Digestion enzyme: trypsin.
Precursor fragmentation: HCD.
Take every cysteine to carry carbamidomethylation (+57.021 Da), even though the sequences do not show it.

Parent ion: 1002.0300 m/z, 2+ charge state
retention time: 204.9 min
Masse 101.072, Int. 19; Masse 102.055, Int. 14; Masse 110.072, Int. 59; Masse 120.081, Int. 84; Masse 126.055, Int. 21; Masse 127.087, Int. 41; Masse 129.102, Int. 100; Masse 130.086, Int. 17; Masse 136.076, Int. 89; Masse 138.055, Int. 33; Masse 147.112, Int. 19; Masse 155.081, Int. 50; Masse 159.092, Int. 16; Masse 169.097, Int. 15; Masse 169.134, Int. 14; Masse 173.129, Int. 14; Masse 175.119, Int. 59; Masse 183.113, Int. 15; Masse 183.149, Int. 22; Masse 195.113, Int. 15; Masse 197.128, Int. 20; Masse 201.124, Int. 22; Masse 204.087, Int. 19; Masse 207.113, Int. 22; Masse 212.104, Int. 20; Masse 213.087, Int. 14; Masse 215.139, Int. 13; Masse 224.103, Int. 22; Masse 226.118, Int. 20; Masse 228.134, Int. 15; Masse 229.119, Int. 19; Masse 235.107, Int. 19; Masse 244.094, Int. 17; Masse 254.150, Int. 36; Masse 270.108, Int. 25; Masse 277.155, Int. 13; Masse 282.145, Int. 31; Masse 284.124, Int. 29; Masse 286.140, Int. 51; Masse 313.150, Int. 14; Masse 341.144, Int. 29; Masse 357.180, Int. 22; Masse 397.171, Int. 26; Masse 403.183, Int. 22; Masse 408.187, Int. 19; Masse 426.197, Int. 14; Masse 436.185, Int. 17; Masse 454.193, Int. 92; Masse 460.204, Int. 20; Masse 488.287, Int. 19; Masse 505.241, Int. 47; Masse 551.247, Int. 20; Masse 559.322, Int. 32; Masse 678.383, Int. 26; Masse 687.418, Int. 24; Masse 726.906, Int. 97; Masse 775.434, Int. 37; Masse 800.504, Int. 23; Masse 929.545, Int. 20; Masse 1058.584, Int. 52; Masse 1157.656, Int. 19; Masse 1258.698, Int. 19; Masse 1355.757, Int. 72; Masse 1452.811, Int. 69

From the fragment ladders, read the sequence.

The precursor appears at m/z 1002.0300 with charge 2+; its neutral mass is 2002.045 Da.

y ions, from the C-terminus, starting at water plus a proton (19.018):
y1 175.119: +156.101 = R
y ion 488.287: +313.168 = unidentified residues
y ion 559.322: +71.035 = A
y ion 687.418: +128.096 = K
y ion 800.504: +113.086 = L/I
y ion 929.545: +129.041 = E
y ion 1058.584: +129.039 = E
y ion 1157.656: +99.072 = V
y ion 1258.698: +101.042 = T
y ion 1355.757: +97.059 = P
y ion 1452.811: +97.054 = P
MH+ minus the last y ion: 550.24 = unidentified residues

b ions, from the N-terminus, starting at a proton (1.007):
b ion 282.145: +281.138 = unidentified residues
b ion 397.171: +115.026 = D
b ion 454.193: +57.022 = G
b ion 551.247: +97.054 = P

Partial sequence: {281.138}DGPPPTVEELKA{313.168}R. Leu and Ile weigh the same, so both are written L.

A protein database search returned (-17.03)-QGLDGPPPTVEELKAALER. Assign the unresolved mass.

- (-17.03)-QGL: calculated 281.138, observed 281.138
- ALE: calculated 313.164, observed 313.168
Peptide mass: 2002.037 Da (calculated).

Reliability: 99%
Interpreted peaks: 175.119 y(1); 488.287 y(4); 559.322 y(5); 687.418 y(6); 800.504 y(7); 929.545 y(8); 1058.584 y(9); 1157.656 y(10); 1258.698 y(11); 1355.757 y(12); 678.383 y(12)^2; 1452.811 y(13); 726.906 y(13)^2; 775.434 y(14)^2; 282.145 b(3); 397.171 b(4); 454.193 b(5); 551.247 b(6); 436.185 b(5)-18; 254.150 a(3); 426.197 a(5); 270.108 internal-DGP; 286.140 internal-GLD; 101.072 immonium Q; 102.055 immonium E